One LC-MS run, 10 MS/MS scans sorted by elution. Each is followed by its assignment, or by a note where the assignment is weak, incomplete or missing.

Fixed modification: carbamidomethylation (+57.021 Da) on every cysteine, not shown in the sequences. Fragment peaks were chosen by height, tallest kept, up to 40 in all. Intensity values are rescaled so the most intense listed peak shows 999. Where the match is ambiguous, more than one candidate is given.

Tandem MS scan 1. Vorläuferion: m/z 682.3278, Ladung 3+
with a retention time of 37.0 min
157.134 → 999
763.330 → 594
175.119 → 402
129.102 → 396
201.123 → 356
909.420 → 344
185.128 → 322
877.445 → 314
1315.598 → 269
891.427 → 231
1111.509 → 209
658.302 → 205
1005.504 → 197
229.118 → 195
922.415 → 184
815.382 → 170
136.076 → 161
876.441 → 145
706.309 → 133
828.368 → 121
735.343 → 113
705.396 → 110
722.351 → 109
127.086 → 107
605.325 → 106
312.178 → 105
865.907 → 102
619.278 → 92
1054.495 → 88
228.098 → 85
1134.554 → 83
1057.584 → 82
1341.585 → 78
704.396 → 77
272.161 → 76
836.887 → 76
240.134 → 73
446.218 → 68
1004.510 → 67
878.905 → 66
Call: [Carbamyl]-ALSTGEKGFGYKGSCFHR
Confidence: 99%
Elemental formula: C89H133N27O27S; Monoisotopic mass: 2043.9585 Da; Precursor mass error: +1.5 ppm
Marked peaks: [(136.076, "imm. Y"), (175.119, "y1"), (201.123, "internal LS"), (312.178, "y2"), (446.218, "y7^2+"), (619.278, "y4"), (658.302, "y11^2+"), (706.309, "y5"), (722.351, "y12^2+"), (763.330, "y6"), (815.382, "y14^2+"), (865.907, "y15^2+"), (891.427, "y7"), (909.420, "y16^2+"), (1054.495, "y8"), (1111.509, "y9"), (1315.598, "y11")]

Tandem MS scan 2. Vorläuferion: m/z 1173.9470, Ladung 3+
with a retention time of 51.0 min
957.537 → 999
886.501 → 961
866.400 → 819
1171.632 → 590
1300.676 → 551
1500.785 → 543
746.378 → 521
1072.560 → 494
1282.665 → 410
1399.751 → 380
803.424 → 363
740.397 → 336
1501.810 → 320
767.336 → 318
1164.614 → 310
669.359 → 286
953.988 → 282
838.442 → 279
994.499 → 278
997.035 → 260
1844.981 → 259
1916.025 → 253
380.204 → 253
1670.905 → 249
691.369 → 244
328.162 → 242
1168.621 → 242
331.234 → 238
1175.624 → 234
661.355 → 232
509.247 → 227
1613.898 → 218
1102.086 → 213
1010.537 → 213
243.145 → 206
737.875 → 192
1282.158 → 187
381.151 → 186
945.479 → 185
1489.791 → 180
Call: KNHEEEVKGLQAQIASSGLTVEVDAPKSQDLAK
Confidence: 99%
Elemental formula: C150H251N43O54; Monoisotopic mass: 3518.8217 Da; Precursor mass error: -0.7 ppm
Marked peaks: [(243.145, "b2"), (328.162, "internal QAQ"), (331.234, "y3"), (380.204, "b3"), (381.151, "internal NHE"), (509.247, "b4"), (661.355, "y6"), (669.359, "internal PKSQDL"), (691.369, "y13-18^2+"), (737.875, "b13-17^2+"), (746.378, "b13^2+"), (767.336, "b6"), (838.442, "b15^2+"), (866.400, "b7"), (886.501, "y8"), (945.479, "b18-17^2+"), (953.988, "b18^2+"), (957.537, "y9"), (994.499, "b8"), (1010.537, "b19^2+"), (1072.560, "y10"), (1102.086, "b21-17^2+"), (1164.614, "b10"), (1171.632, "y11"), (1282.158, "b24^2+"), (1282.665, "y12-18"), (1300.676, "y12"), (1399.751, "y13"), (1500.785, "y14"), (1613.898, "y15"), (1670.905, "y16"), (1844.981, "y18"), (1916.025, "y19")]

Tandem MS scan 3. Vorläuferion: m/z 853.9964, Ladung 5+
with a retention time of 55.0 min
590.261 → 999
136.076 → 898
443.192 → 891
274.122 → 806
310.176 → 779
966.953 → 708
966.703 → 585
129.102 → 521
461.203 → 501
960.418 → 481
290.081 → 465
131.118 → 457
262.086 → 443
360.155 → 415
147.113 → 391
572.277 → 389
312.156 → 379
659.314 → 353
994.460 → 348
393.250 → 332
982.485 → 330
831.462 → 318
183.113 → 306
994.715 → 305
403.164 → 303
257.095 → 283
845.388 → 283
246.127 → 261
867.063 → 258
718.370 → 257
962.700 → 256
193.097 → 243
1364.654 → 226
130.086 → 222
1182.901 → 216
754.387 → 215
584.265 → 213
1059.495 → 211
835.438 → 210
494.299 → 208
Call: ICEPGYSPTYKQDKHYGYNSYSVSNSEKDIMAEIYK via the M+1 peak
Confidence: 60%
Other possibilities: something else [40%]
Marked peaks: [(129.102, "y1-18"), (130.086, "y1-17"), (136.076, "imm. Y"), (147.113, "y1"), (246.127, "a2"), (274.122, "b2"), (310.176, "y2"), (403.164, "b3"), (754.387, "y6"), (982.485, "y8")]

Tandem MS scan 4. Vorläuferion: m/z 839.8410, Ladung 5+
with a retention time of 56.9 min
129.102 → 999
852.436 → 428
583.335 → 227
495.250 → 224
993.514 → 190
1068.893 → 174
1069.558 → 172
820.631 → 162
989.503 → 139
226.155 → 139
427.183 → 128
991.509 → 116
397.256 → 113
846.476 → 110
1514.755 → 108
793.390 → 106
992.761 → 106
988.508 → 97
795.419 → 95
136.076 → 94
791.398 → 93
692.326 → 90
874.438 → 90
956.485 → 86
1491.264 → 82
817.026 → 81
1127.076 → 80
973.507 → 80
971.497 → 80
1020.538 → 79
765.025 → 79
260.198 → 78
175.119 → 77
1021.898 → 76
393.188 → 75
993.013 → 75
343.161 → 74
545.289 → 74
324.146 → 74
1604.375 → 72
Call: VKGEYDVTVPKLEGELKGPKVDIDAPDVDVHGPDWHLK
Confidence: 90%
Elemental formula: C190H296N48O59; Monoisotopic mass: 4194.1637 Da; Precursor mass error: +1.2 ppm
Marked peaks: [(129.102, "y1-18"), (136.076, "imm. Y"), (226.155, "internal PK"), (260.198, "y2"), (324.146, "internal WH"), (397.256, "y3"), (427.183, "internal PDVD"), (495.250, "y8^2+"), (583.335, "y4"), (692.326, "b6"), (791.398, "b7"), (793.390, "y14^2+"), (795.419, "y6"), (852.436, "y7"), (874.438, "b8-18"), (971.497, "y8-18"), (973.507, "b9-18"), (989.503, "y8"), (991.509, "b9"), (1068.893, "y29^3+"), (1069.558, "b30^3+"), (1127.076, "y20^2+"), (1514.755, "y13")]

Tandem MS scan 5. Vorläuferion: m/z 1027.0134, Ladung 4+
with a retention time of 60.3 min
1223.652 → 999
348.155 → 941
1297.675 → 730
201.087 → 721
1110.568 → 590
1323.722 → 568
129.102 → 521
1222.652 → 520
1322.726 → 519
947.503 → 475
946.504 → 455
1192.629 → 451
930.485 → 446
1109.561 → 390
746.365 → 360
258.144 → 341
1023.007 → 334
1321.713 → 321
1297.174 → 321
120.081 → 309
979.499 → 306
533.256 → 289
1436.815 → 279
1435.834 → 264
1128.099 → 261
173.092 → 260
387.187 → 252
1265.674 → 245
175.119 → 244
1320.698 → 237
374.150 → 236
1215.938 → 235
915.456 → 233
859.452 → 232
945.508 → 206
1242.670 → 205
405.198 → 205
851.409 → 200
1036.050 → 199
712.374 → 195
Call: EAFLNTEDKGDSLDSVEALIKKHEDFDKAINVQEEK
Confidence: 90%
Elemental formula: C178H282N46O65; Monoisotopic mass: 4104.0175 Da; Precursor mass error: +1.7 ppm
Marked peaks: [(120.081, "imm. F"), (129.102, "y1-18"), (173.092, "a2"), (201.087, "b2"), (258.144, "y2-18"), (348.155, "b3"), (387.187, "y3-18"), (405.198, "y3"), (533.256, "y4"), (746.365, "y6"), (851.409, "y14^2+"), (859.452, "y7"), (915.456, "y15^2+"), (930.485, "y8"), (979.499, "y16^2+"), (1036.050, "y17^2+"), (1128.099, "y19^2+"), (1192.629, "y20^2+"), (1320.698, "y11"), (1321.713, "y11 isotope"), (1322.726, "y11 2nd isotope"), (1323.722, "y11 3rd isotope")]

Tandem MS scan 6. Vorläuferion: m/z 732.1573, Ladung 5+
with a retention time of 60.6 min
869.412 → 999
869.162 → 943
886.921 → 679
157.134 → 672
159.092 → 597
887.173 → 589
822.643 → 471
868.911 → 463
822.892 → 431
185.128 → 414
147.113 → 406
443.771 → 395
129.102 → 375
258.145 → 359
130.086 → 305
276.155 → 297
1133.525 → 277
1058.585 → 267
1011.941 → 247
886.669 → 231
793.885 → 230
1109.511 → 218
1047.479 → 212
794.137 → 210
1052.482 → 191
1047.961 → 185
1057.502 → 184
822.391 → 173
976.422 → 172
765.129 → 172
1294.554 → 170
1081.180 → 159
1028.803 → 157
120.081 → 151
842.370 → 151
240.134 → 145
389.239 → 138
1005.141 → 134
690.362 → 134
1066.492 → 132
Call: IAWDDEETRDGFRLSSQEAASSFGDDRLLIEK
Confidence: 90%
Elemental formula: C157H242N44O57; Monoisotopic mass: 3655.7390 Da; Precursor mass error: +3.0 ppm
Marked peaks: [(120.081, "imm. F"), (129.102, "y1-18"), (130.086, "y1-17"), (147.113, "y1"), (157.134, "a2"), (159.092, "imm. W"), (185.128, "b2"), (258.145, "y2-18"), (276.155, "y2"), (389.239, "y3"), (443.771, "y7^2+"), (690.362, "y12^2+"), (1052.482, "b28^3+"), (1058.585, "y9")]

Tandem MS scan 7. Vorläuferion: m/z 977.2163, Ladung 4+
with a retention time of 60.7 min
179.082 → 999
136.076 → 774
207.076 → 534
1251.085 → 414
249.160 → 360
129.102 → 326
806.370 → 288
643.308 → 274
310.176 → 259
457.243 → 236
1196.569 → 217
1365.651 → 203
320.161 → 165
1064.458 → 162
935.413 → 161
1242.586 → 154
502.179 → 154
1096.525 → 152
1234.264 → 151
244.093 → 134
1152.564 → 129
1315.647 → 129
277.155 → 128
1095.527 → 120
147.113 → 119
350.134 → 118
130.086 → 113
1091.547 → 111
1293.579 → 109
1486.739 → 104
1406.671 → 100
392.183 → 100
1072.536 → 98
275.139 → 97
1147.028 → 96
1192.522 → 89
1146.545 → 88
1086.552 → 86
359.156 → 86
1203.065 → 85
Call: [Carbamyl]-YIDQEELNKTKPIWTRNPDDITQEEYGEFYK
Confidence: 99%
Elemental formula: C175H257N43O59; Monoisotopic mass: 3904.8432 Da; Precursor mass error: -1.8 ppm
Marked peaks: [(129.102, "y1-18"), (130.086, "y1-17"), (136.076, "imm. Y"), (147.113, "y1"), (179.082, "a1"), (207.076, "b1"), (244.093, "internal DQ"), (310.176, "y2"), (320.161, "b2"), (350.134, "internal EYG"), (359.156, "internal TQE"), (457.243, "y3"), (502.179, "internal DQEE"), (643.308, "y5"), (806.370, "y6"), (935.413, "y7"), (1064.458, "y8"), (1192.522, "y9"), (1242.586, "y20-17^2+"), (1251.085, "y20^2+"), (1293.579, "y10"), (1365.651, "y22^2+"), (1486.739, "y24^2+")]

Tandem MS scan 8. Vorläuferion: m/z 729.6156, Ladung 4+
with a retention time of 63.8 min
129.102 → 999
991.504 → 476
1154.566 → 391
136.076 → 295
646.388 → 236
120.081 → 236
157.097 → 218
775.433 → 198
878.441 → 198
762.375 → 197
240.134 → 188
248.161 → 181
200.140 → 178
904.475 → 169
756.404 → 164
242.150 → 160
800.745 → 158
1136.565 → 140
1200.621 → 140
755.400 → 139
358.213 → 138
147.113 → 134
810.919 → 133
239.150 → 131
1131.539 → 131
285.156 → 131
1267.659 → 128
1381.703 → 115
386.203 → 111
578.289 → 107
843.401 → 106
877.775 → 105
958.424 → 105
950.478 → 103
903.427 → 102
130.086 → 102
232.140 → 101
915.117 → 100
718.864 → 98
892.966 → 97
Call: [Carbamyl]-LQTMKEELDFQKNIYSEELRETK
Confidence: 99%
Elemental formula: C126H203N33O44S; Monoisotopic mass: 2914.4382 Da; Precursor mass error: -1.7 ppm
Marked peaks: [(120.081, "imm. F"), (129.102, "a1"), (130.086, "y1-17"), (136.076, "imm. Y"), (147.113, "y1"), (157.097, "b1"), (248.161, "y2"), (285.156, "b2"), (358.213, "a3"), (386.203, "b3"), (646.388, "y5"), (755.400, "y12^2+"), (775.433, "y6"), (810.919, "y13-17^2+"), (877.775, "y21^3+"), (892.966, "y14^2+"), (903.427, "b7"), (904.475, "y7"), (950.478, "y15^2+"), (991.504, "y8"), (1131.539, "b9"), (1136.565, "y9-18"), (1154.566, "y9"), (1267.659, "y10"), (1381.703, "y11")]

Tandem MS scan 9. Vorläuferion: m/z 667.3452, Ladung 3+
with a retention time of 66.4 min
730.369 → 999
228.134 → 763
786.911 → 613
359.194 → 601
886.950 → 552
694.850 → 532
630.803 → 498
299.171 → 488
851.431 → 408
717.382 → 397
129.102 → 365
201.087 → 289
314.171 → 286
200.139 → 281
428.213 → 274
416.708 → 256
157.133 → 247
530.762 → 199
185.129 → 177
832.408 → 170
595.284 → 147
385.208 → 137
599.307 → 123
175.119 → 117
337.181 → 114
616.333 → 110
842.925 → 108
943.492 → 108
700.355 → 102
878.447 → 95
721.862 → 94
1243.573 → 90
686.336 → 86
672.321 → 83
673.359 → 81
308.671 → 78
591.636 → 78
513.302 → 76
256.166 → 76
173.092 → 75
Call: [Carbamyl]-ALAEIAKAELDDTPMRGR
Confidence: 99%
Elemental formula: C83H142N26O29S; Monoisotopic mass: 1999.0157 Da; Precursor mass error: -1.0 ppm
Marked peaks: [(157.133, "internal LA-28"), (173.092, "internal AE-28"), (175.119, "y1"), (185.129, "internal LA"), (200.139, "a2"), (201.087, "internal AE"), (228.134, "b2"), (299.171, "b3"), (308.671, "y5^2+"), (314.171, "internal LAE"), (359.194, "y6^2+"), (385.208, "internal AEIA"), (416.708, "y7^2+"), (428.213, "b4"), (530.762, "y9^2+"), (591.636, "y16^3+"), (595.284, "y10^2+"), (599.307, "y5-17"), (616.333, "y5"), (630.803, "y11^2+"), (686.336, "y12-17^2+"), (694.850, "y12^2+"), (700.355, "y6-17"), (717.382, "y6"), (721.862, "y13-17^2+"), (730.369, "y13^2+"), (786.911, "y14^2+"), (832.408, "y7"), (842.925, "y15-17^2+"), (851.431, "y15^2+"), (886.950, "y16^2+"), (943.492, "y17^2+"), (1243.573, "y11-17")]

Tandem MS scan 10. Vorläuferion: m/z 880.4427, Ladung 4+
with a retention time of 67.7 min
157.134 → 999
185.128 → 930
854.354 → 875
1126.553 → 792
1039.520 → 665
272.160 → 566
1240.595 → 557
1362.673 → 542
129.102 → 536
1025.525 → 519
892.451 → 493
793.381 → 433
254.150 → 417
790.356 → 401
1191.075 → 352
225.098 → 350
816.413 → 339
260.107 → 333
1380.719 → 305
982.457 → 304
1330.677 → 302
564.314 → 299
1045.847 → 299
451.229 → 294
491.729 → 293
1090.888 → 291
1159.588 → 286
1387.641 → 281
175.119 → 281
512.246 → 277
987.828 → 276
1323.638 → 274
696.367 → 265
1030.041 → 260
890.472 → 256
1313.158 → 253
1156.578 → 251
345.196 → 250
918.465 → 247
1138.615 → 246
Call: LASLSSHVTELEEDLDTARKDLIKSEEM[Oxidation]NTK
Confidence: 90%
Elemental formula: C147H248N40O57S; Monoisotopic mass: 3517.7458 Da; Precursor mass error: -1.2 ppm
Marked peaks: [(129.102, "y1-18"), (157.134, "a2"), (185.128, "b2"), (225.098, "internal SH"), (254.150, "b3-18"), (272.160, "b3"), (491.729, "y8^2+"), (696.367, "b7"), (790.356, "y7-64"), (854.354, "y7"), (890.472, "y15^2+"), (982.457, "y8"), (1025.525, "b10"), (1126.553, "y19^2+"), (1138.615, "b11"), (1191.075, "y20^2+"), (1323.638, "y11"), (1362.673, "y23^2+")]

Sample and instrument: Species: Homo sapiens. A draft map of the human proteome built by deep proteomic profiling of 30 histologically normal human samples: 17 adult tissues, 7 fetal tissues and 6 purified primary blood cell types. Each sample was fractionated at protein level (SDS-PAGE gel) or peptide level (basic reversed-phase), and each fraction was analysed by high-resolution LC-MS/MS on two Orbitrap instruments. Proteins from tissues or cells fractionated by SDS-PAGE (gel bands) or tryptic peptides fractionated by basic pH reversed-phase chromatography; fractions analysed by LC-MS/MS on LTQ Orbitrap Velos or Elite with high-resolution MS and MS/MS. The proteins underwent trypsin digestion. Fragment ions were generated by HCD.